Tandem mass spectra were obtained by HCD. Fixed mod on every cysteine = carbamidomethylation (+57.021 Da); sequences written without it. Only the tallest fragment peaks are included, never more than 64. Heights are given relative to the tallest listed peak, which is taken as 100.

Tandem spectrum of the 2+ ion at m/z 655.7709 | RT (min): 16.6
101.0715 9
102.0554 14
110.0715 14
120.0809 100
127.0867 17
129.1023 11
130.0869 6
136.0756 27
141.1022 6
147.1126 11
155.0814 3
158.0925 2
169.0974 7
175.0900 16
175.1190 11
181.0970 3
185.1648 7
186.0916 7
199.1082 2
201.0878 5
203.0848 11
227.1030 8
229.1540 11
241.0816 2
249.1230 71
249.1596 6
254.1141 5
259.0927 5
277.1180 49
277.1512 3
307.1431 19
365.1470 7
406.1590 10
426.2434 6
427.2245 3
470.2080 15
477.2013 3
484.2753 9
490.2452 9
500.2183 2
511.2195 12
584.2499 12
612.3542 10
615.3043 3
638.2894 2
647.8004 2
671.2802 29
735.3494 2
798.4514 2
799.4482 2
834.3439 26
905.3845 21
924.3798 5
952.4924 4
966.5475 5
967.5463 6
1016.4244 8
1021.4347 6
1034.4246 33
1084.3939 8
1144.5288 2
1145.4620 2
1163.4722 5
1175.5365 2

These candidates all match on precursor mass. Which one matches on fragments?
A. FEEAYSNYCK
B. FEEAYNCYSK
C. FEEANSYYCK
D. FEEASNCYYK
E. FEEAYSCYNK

The peptide is FEEAYSNYCK (A).

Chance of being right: 99%
Peak annotations: 147.1126 = y1, 307.1431 = y2, 470.2080 = y3, 584.2499 = y4, 671.2802 = y5, 834.3439 = y6, 905.3845 = y7, 1034.4246 = y8, 1163.4722 = y9, 277.1180 = b2, 406.1590 = b3, 477.2013 = b4, 129.1023 = y1-H2O, 130.0869 = y1-NH3, 1145.4620 = y9-H2O, 249.1230 = a2, 201.0878 = int. EA, 241.0816 = int. EE-H2O, 259.0927 = int. EE, 365.1470 = int. YSN, 102.0554 = imm(E), 120.0809 = imm(F), 136.0756 = imm(Y)